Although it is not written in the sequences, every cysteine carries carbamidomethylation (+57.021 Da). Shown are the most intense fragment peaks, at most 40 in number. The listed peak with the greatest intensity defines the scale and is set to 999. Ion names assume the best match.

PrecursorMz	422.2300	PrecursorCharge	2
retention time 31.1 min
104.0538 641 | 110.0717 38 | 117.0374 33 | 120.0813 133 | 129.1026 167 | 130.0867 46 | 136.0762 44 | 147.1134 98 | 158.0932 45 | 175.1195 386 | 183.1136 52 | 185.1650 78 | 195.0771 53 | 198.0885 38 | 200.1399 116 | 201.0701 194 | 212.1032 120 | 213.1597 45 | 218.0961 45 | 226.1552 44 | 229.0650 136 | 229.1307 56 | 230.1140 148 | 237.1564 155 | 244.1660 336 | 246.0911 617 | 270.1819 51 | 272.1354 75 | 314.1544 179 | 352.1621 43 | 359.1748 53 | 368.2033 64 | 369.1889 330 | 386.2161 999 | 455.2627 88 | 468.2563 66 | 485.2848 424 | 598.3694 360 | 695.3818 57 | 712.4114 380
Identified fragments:
mz,ion
175.1195,y1 +R
386.2161,y3 +PN
485.2848,y4 +V
598.3694,y5 +I
712.4114,y6 +N
246.0911,b2 +MN
359.1748,b3 +I
158.0932,y1-NH3
272.1354,y2-NH3
368.2033,y3-H2O
369.1889,y3-NH3
468.2563,y4-NH3
695.3818,y6-NH3
229.0650,b2-NH3
218.0961,a2
185.1650,internal IV-CO
212.1032,internal PN
213.1597,internal IV
104.0538,imm M
Suggested sequence: MNIVPNR
Certainty: very high, 99%
Modified residues: none; Molecular formula: C35H62N12O10S; Theoretical neutral mass: 842.4433 Da; Mass error: +2.6 ppm; Matched intensity: 70%; Bond coverage: 5 of 6; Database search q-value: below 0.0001; Order not shown by the fragments: P5-N6

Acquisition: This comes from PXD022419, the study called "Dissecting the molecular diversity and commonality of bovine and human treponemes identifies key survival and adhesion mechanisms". The sample: material: cell pellet. The sample was digested using trypsin. What were the spectra measured on? Q Exactive.